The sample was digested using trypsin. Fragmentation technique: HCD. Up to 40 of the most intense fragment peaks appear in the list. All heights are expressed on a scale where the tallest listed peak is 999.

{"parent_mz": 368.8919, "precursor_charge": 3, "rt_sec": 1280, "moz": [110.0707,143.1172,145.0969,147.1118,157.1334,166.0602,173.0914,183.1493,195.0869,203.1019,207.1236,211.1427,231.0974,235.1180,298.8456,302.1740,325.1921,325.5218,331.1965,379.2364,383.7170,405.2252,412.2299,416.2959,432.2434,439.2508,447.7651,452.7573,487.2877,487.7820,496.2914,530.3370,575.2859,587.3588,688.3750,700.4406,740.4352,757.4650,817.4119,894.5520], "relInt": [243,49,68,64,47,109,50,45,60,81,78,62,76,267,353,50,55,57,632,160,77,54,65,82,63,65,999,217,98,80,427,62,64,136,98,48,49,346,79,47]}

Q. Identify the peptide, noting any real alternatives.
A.
#1 LPHGLGNLRK | high

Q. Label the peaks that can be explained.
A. immonium H (110.0707); y1 (147.1118); a2 (183.1493); internal-HG (195.0869); internal-PH-CO (207.1236); b2 (211.1427); internal-PH (235.1180); y8+++ (298.8456); y9+++ (331.1965); y7++ (379.2364); b4 (405.2252); y3 (416.2959); y8-NH3++ (439.2508); y8++ (447.7651); y9-NH3++ (487.7820); y9++ (496.2914); y4 (530.3370); y5 (587.3588); y6 (700.4406); y7-NH3 (740.4352); y7 (757.4650)